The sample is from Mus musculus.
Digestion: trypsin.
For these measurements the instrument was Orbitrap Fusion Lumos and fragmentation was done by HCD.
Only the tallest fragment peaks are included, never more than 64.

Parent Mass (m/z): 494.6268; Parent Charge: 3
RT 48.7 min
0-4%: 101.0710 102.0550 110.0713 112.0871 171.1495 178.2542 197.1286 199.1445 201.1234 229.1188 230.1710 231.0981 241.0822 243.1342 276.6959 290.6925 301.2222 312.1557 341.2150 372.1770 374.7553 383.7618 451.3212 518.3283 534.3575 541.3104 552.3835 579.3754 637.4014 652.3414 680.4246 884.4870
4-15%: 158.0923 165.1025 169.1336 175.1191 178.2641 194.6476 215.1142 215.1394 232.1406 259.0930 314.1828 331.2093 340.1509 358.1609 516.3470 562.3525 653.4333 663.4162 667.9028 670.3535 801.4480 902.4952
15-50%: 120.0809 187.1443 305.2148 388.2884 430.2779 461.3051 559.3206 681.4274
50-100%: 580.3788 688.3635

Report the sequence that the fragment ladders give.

The precursor, m/z 494.6268 with charge state 3+, has neutral mass 1480.859 Da.

y series (read from the C-terminus; start 19.018, water plus a proton):
y1 175.1191: +156.1013 = R
y2 232.1406: +57.0215 = G
y3 331.2093: +99.0687 = V
y4 430.2779: +99.0686 = V
y5 559.3206: +129.0427 = E
y6 688.3635: +129.0429 = E
y7 801.4480: +113.0845 = L/I
y8 902.4952: +101.0472 = T
The last y ion falls 579.37 short of MH+, which corresponds to maybe F + K(+304.21); order not shown

b ladder, starting at 1.007 for a proton, read from the N-terminus:
b2 580.3788: +579.3715 = maybe F + K(+304.21); order not shown
b3 681.4274: +101.0486 = T

What the steps support is (579.3715 Da)TLEEVVGR; they leave the rest open. L is written for L/I.

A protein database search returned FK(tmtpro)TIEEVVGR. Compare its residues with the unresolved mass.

579.3715 Da is FK(tmtpro), whose residues add up to 579.371.
Total: 1480.857 Da calculated, 1480.859 Da from the precursor.

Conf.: 99%
Matched peaks: 102.0550 [imm(E)], 112.0871 [imm(R-NH3)], 120.0809 [imm(F)], 158.0923 [y1-NH3], 171.1495 [int. VV-CO], 175.1191 [y1], 187.1443 [int. TI-CO], 197.1286 [int. TI-H2O], 199.1445 [int. VV], 201.1234 [int. EV-CO], 215.1142 [y2-NH3], 215.1394 [int. TI], 229.1188 [int. EV], 231.0981 [int. EE-CO], 232.1406 [y2], 241.0822 [int. EE-H2O], 243.1342 [int. IE], 259.0930 [int. EE], 290.6925 [b2^2+], 305.2148 [intact tag], 314.1828 [y3-NH3], 331.2093 [y3], 340.1509 [int. EEV-H2O], 341.2150 [b3^2+], 358.1609 [int. EEV], 372.1770 [int. IEE], 430.2779 [y4], 516.3470 [int. K(tmtpro)T-H2O], 534.3575 [int. K(tmtpro)T], 541.3104 [y5-H2O], 552.3835 [a2], 559.3206 [y5], 580.3788 [b2], 653.4333 [a3], 663.4162 [b3-H2O], 667.9028 [y9^2+], 670.3535 [y6-H2O], 681.4274 [b3], 688.3635 [y6], 801.4480 [y7], 884.4870 [y8-H2O], 902.4952 [y8]